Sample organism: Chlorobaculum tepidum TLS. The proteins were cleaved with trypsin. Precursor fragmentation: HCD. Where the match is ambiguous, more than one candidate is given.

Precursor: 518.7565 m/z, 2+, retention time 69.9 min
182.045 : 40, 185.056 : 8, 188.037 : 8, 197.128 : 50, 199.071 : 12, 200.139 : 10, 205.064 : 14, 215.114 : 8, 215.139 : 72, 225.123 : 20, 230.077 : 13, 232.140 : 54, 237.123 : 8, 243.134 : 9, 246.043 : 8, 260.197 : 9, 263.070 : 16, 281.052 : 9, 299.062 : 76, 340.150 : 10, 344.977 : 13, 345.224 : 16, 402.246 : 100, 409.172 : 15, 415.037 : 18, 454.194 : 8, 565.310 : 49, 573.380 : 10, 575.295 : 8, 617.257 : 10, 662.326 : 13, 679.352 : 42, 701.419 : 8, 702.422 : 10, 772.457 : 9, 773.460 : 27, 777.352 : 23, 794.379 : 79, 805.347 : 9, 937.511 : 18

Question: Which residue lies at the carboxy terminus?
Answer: Arginine, i.e. R.

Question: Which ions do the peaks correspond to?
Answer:
215.11	y2-NH3
215.14	a2
225.12	b2-H2O
230.08	internal-DN
232.14	y2
243.13	b2
340.15	b3-H2O
345.22	y3
402.25	y4
454.19	b4-H2O
565.31	y5
617.26	b5-H2O
662.33	y6-NH3
679.35	y6
777.35	y7-NH3
794.38	y7

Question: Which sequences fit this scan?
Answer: ELDNYGIGR
Estimated probability: 0.99

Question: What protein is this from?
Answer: DNA topoisomerase 1 (topA, Q8KGB3), residues 492 to 500.